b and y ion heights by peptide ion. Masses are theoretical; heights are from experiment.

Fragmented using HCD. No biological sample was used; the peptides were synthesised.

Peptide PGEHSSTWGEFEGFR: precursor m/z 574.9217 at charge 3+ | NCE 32
155.081 101 b2
175.119 257 y1
211.095 37 b4++
254.611 57 b5++
284.124 73 b3
298.127 51 b6++
322.187 69 y2
328.164 144 y5++
348.651 54 b7++
379.209 806 y3
421.183 178 b4
441.691 147 b8++
470.201 104 b9++
508.251 629 y4
514.235 51 y8++
534.723 131 b10++
595.247 77 b6
608.257 26 b11++
655.320 973 y5
696.295 334 b7
784.362 320 y6
841.384 999 y7
882.374 84 b8
939.396 156 b9
1027.463 121 y8
1068.438 155 b10
1128.511 28 y9

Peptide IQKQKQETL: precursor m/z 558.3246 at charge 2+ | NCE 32
132.102 131 y1
233.150 270 y2
242.150 504 b2
437.753 185 y7++
442.253 64 b7++
492.777 470 b8++
498.303 98 b4
501.783 250 y8++
618.346 236 y5
746.404 189 y6
874.499 999 y7
883.500 105 b7
1002.558 104 y8

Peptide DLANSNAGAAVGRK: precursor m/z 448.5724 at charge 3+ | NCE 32
147.113 236 y1
229.118 414 b2
300.155 86 b3
360.235 249 y3
365.222 107 y8++
422.243 140 y9++
459.304 147 y4
465.759 338 y10++
522.781 397 y11++
530.341 209 y5
558.299 999 y12++
601.378 107 y6
658.399 547 y7
729.437 228 y8
843.480 100 y9
930.512 132 y10